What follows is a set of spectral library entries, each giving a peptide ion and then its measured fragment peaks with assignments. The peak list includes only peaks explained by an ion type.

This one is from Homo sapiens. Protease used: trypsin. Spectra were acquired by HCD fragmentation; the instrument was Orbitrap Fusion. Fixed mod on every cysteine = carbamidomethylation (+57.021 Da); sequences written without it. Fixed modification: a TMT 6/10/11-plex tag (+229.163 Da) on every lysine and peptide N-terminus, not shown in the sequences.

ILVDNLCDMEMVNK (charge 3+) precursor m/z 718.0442
133.043 25.6 imm(C(cam))
219.080 13.6 int(DM-CO)
230.078 5.4 int(DN)
230.169 44.8 tag ion
233.094 4.1 int(ME-CO)
247.074 6.9 int(DM)
248.070 3.3 int(CD-CO)
261.090 13.7 int(ME)
276.064 29.4 int(CD)
315.259 5.4 a_1
343.253 19.3 b_1
376.116 4.6 int(DME)
376.274 34.9 y_1
389.148 5.6 int(LCD)
407.104 6.7 int(CDM)
456.337 32.7 b_2
473.291 8.2 y_2-NH3
490.317 88.1 y_2
527.410 2.3 a_3
555.404 35.5 b_3
572.353 2.4 y_3-NH3
589.385 51.2 y_3
670.431 56.1 b_4
720.425 36.1 y_4
756.477 6.4 a_5
784.474 100.0 b_5
831.460 5.0 y_5-H2O
849.464 14.5 y_5
869.565 9.3 a_6
897.560 39.8 b_6
980.508 4.9 y_6
1095.535 4.5 y_7
1155.586 2.9 b_8-NH3
1172.612 32.6 b_8
1255.569 2.3 y_8
1303.659 3.8 b_9
Conf.: 99%

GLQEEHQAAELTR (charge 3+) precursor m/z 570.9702
143.081 9.5 int(AA)
158.092 13.6 y_1-NH3
175.119 48.7 y_1
201.087 7.5 int(AE)
215.139 5.5 int(LT)
230.170 73.6 tag ion
249.097 11.7 int(EH-H2O)
254.115 5.2 int(AAE-H2O)
259.141 18.9 y_2-NH3
266.124 12.2 int(HQ)
267.108 14.8 int(EH)
272.124 8.4 int(AAE)
287.191 11.9 b_1
372.226 7.1 y_3-NH3
372.281 14.6 a_2
389.251 17.7 y_3
400.275 30.0 b_2
462.240 27.0 b_6++
500.338 10.3 a_3
518.294 11.1 y_4
526.269 17.6 b_7++
528.332 49.0 b_3
561.791 13.4 b_8++
589.328 38.7 y_5
597.307 10.8 b_9++
629.378 24.0 a_4
657.376 77.1 b_4
660.367 90.2 y_6
758.422 41.2 a_5
770.411 14.0 y_7-H2O
771.398 29.9 y_7-NH3
786.418 100.0 b_5
788.423 64.3 y_7
923.488 10.8 b_6
925.485 15.3 y_8
Conf.: 99%

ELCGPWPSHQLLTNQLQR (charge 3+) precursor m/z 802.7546
159.091 6.4 imm(W)
175.118 22.9 y_1
197.103 5.2 int(SH-CO)
225.098 5.5 int(SH)
230.170 18.2 tag ion
243.108 4.2 int(NQ)
256.144 9.2 int(PW-CO)
266.124 14.0 int(HQ)
284.139 6.3 int(PW)
286.151 6.0 y_2-NH3
303.179 7.3 y_2
304.139 5.4 int(PSH-H2O)
322.150 5.4 int(PSH)
331.217 6.3 a_1
344.158 4.2 int(TNQ)
359.212 22.3 b_1
444.302 5.3 a_2
450.208 9.9 int(PSHQ)
472.297 18.2 b_2
544.321 5.6 y_4
563.295 4.2 int(PSHQL)
604.331 9.6 a_3
625.851 6.5 y_10++
632.324 27.8 b_3
638.309 6.0 b_9-H2O++
647.318 6.4 b_9++
658.359 11.6 y_5
689.347 100.0 b_4
711.343 11.5 b_10++
759.409 32.6 y_6
767.886 4.3 b_11++
786.399 11.2 b_5
872.492 42.0 y_7
944.485 53.8 a_6
972.479 58.9 b_6
985.577 53.6 y_8
1095.621 4.9 y_9-H2O
1096.607 13.2 y_9-NH3
1113.634 49.3 y_9
1138.551 10.9 b_8-H2O
1156.560 19.1 b_8
1250.699 13.0 y_10
1337.729 15.5 y_11
1434.773 24.3 y_12
Conf.: 99%

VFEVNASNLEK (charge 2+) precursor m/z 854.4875
120.080 4.5 imm(F)
230.169 100.0 tag ion
249.122 1.8 int(FE-CO)
277.118 3.5 int(FE)
301.243 28.0 a_1
329.237 37.3 b_1
376.274 29.2 y_1
448.308 3.8 a_2
476.305 13.8 b_2
487.308 2.3 y_2-H2O
505.317 13.5 y_2
577.352 11.0 a_3
605.348 37.8 b_3
618.400 9.2 y_3
676.422 4.5 a_4
704.418 14.4 b_4
732.445 7.6 y_4
818.460 18.4 b_5
845.481 4.2 parent-H2O++
845.972 7.0 parent-NH3++
861.505 2.0 a_6
889.497 9.8 b_6
890.509 12.0 y_6
958.519 2.1 b_7-H2O
976.530 7.6 b_7
987.525 3.2 y_7-NH3
1004.553 14.2 y_7
1072.558 1.9 b_8-H2O
1090.571 9.4 b_8
1103.625 8.8 y_8
1203.661 6.5 b_9
1232.666 5.4 y_9
1332.685 4.6 b_10
1362.716 2.0 y_10-NH3
1379.736 13.5 y_10
Conf.: 99%

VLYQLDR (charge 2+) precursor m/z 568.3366
136.075 31.1 imm(Y)
158.092 16.9 y_1-NH3
175.118 100.0 y_1
230.169 66.3 tag ion
249.157 3.8 int(LY-CO)
273.119 12.7 y_2-NH3
277.154 2.2 int(LY)
290.145 5.5 y_2
292.128 7.0 int(YQ)
301.243 23.1 a_1
329.237 33.2 b_1
386.202 6.1 y_3-NH3
403.234 3.0 y_3
405.210 6.2 int(LYQ)
442.322 39.4 b_2
531.288 5.4 y_4
559.332 4.7 parent-H2O++
559.820 2.5 parent-NH3++
577.389 3.8 a_3
605.385 28.6 b_3
694.349 9.7 y_5
705.451 6.5 a_4
733.443 26.6 b_4
807.436 23.0 y_6
846.523 3.2 b_5
961.549 18.2 b_6
Conf.: 99%